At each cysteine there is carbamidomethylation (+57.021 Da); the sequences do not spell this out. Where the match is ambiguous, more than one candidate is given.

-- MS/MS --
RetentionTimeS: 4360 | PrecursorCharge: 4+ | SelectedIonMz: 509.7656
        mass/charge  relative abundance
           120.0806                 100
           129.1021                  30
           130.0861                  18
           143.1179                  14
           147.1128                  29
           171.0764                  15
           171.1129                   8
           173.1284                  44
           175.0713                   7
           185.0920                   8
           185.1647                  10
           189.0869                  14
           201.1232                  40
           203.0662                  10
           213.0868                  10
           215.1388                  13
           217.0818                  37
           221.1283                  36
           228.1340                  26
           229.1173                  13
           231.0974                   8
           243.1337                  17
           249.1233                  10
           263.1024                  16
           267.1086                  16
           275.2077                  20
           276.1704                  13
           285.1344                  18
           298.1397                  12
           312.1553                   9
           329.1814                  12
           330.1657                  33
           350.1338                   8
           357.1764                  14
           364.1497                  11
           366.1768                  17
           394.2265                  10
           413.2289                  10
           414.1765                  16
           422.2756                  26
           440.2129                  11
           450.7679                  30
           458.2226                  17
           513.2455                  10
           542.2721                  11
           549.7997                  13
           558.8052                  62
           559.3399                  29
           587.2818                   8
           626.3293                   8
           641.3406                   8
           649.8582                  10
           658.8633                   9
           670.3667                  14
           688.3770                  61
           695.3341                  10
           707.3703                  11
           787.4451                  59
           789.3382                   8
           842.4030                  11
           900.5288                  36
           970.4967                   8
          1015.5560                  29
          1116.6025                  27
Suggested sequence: GGLETFDSLTDLVEHFKK
Match confidence: near certain, 99%
Also possible: none in contention
Mass error: +3.5 ppm
Intensity explained: 94%
Bonds covered: 14 of 17
Species: Homo sapiens
Precursor neutral mass: 2035.033 Da
Fragment ions:
120.08 → imm(F)
129.10 → y1-H2O
130.09 → y1-NH3
143.12 → GL-CO internal
147.11 → y1
171.11 → GL internal
173.13 → SL-CO internal
175.07 → DS-CO internal
189.09 → TD-CO internal
201.12 → SL internal
203.07 → DS internal
213.09 → ET-H2O internal
215.14 → LT internal
217.08 → TD internal
221.13 → TF-CO internal
228.13 → b3
229.12 → DL internal
231.10 → ET internal
243.13 → LE internal
249.12 → TF internal
263.10 → FD internal
267.11 → EH internal
275.21 → y2
276.17 → FK internal
285.13 → HF internal
312.16 → LTD-H2O internal
329.18 → a4
330.17 → LTD internal
350.13 → FDS internal
357.18 → b4
364.15 → TFD internal
366.18 → VEH internal
394.23 → y6^2
413.23 → HFK internal
414.18 → EHF internal
422.28 → y3
440.21 → b5-H2O
450.77 → y7^2
458.22 → b5
513.25 → VEHF internal
542.27 → EHFK internal
549.80 → y9-H2O^2
558.81 → y9^2
559.34 → y4
587.28 → b6-H2O
641.34 → y16^3
649.86 → y11-H2O^2
658.86 → y11^2
670.37 → y5-H2O
688.38 → y5
707.37 → y12-H2O^2
787.45 → y6
789.34 → b8-H2O
900.53 → y7
1015.56 → y8
1116.60 → y9

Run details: The sample was prepared from Homo sapiens. Sample details: clinical group: histologically normal; time: adult; material: natural killer cells; extract: basic reversed-phase peptide fractionation; method: basic reversed-phase fractionation, LTQ Orbitrap Elite; fraction: 25. These are HCD spectra.